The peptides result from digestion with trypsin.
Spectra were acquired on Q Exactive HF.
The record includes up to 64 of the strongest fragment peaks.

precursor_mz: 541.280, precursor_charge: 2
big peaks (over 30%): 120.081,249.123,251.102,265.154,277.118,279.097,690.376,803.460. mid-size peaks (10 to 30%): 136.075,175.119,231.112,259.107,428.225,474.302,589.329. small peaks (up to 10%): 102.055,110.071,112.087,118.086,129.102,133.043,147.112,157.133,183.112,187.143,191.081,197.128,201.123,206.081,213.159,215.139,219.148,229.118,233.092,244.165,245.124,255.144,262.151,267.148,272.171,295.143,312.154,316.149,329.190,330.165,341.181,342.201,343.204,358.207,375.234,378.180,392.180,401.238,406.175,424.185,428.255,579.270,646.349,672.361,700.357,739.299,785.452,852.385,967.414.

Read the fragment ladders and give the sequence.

Since the precursor at m/z 541.280 has charge 2+, its neutral mass is 1080.545 Da.

y ladder from the C-terminus, baseline water + proton = 19.018:
y1 175.119: +156.101 = R
y2 262.151: +87.032 = S
y3 375.234: +113.083 = L/I
y4 474.302: +99.068 = V
y5 589.329: +115.027 = D
y6 690.376: +101.047 = T
y7 803.460: +113.084 = L/I
Delta (MH+ - last y): 278.09 = possibly D + Y, or F + M, or M + M(+15.99) (order not shown)

b ions in order from the N-terminus, measured from a proton (1.007):
b2 279.097: +278.090 = possibly D + Y, or F + M, or M + M(+15.99) (order not shown)
b3 392.180: +113.083 = L/I

These steps get as far as (278.090 Da)LTDVLSR, leaving the gaps open. L is written for L/I.

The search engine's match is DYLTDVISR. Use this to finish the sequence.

- DY: calculated 278.090, observed 278.090
Peptide mass: 1080.545 Da (calculated).

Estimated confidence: near certain, 99%
Assignments:
* 175.12 = y1
* 262.15 = y2
* 375.23 = y3
* 474.30 = y4
* 589.33 = y5
* 690.38 = y6
* 803.46 = y7
* 279.10 = b2
* 392.18 = b3
* 245.12 = y2-NH3
* 358.21 = y3-NH3
* 672.36 = y6-H2O
* 785.45 = y7-H2O
* 251.10 = a2
* 183.11 = int(IS-H2O)
* 187.14 = int(LT-CO)
* 197.13 = int(LT-H2O)
* 201.12 = int(IS)
* 213.16 = int(VI)
* 215.14 = int(LT)
* 312.15 = int(LTD-H2O)
* 316.15 = int(TDV)
* 330.17 = int(LTD)
* 112.09 = imm. R-NH3
* 136.08 = imm. Y